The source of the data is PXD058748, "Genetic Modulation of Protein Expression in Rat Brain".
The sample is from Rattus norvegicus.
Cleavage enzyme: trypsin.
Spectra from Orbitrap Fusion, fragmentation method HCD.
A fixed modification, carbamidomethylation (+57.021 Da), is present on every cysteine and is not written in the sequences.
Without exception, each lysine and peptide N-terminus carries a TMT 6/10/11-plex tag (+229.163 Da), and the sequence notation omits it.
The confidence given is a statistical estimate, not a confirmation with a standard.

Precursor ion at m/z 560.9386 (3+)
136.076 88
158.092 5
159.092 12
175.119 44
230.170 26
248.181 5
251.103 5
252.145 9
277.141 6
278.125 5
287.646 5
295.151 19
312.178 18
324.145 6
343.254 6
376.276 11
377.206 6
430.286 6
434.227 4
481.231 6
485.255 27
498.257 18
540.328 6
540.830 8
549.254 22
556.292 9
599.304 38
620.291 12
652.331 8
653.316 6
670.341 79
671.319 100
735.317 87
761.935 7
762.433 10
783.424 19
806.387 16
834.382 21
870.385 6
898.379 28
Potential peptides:
1. M(ox)GDADYLATWHR: 0.99
Calculated mass: 1679.7929 Da
Precursor mass error: +0.6 ppm
Backbone bonds with an ion: 11 of 11
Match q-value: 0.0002
Measured neutral mass: 1679.794 Da
Peaks accounted for: 671.32 b5-CH4SO, 136.08 Imm-Y, 735.32 b5, 670.34 y5, 175.12 y1, 599.30 y4, 898.38 b6, 485.26 b3-CH4SO, 230.17 cleaved tag, 549.25 b3, 834.38 b6-CH4SO, 783.42 y6, 295.15 y2-NH3, 312.18 y2, 498.26 y3, 620.29 b4, 159.09 Imm-W, 556.29 b4-CH4SO, 652.33 y5-H2O, 653.32 y5-NH3, 870.39 a6, 324.15 internal WH, 377.21 b1, 481.23 y3-NH3, 158.09 y1-NH3, 434.23 b2